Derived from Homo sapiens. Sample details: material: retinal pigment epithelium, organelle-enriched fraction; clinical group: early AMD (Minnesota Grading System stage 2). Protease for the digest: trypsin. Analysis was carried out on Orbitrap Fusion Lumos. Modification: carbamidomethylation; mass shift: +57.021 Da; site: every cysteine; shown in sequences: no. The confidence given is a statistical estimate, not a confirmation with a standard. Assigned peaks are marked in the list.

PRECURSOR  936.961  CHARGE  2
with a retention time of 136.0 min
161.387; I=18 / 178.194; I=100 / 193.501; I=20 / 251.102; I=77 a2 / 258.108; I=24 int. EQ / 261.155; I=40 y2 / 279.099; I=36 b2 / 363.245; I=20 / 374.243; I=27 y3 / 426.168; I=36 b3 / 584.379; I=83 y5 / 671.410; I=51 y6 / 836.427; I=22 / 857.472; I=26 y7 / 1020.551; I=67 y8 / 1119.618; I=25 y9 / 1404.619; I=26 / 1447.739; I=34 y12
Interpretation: DYFAEQVYWSPLLNK, probability 99%
Molecular formula: C90H125N19O25 | Monoisotopic mass: 1871.9094 Da | Explained intensity: 72% | Cleavages seen: 9 of 14 | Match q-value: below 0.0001 | From protein: 1-phosphatidylinositol 3-phosphate 5-kinase (PIKFYVE, Q9Y2I7) | Taxon: Homo sapiens | Precursor neutral mass: 1871.907 Da